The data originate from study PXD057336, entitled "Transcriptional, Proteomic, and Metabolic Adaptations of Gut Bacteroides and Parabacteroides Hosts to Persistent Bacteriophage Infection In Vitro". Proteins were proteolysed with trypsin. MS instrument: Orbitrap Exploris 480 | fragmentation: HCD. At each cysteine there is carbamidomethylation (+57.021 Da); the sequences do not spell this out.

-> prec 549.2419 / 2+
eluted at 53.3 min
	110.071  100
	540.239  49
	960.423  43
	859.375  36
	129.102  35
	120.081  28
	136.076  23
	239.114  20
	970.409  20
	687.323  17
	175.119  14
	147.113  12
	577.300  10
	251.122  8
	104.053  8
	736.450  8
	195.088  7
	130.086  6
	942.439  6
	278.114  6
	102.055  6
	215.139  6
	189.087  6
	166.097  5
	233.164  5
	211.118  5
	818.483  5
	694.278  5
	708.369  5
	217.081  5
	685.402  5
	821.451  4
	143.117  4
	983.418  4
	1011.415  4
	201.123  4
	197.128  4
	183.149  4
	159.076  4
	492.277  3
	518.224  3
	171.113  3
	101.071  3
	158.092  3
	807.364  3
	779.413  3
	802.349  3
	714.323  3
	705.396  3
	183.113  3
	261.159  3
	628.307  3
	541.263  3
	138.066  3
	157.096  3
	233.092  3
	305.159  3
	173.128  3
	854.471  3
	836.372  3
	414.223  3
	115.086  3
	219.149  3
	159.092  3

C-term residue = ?
Arginine, i.e. R.

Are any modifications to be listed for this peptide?
No modification to report.

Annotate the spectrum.
y1 = 175.119; y5 = 687.323; y6 = 802.349; y7 = 859.375; y8 = 960.423; b2 = 239.114; y1-NH3 = 158.092; y2-NH3 = 305.159; a2 = 211.118; prec-H2O(2+) = 540.239; int. TG = 159.076; M immonium = 104.053; H immonium = 110.071; F immonium = 120.081

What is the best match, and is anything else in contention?
1. HTGDFSMFR (almost certain, 99%)

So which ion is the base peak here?
The identity of the m/z 110.071 peak is H immonium: the immonium ion of histidine.

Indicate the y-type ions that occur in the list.
y1, y5, y6, y7 and y8.

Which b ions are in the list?
b2.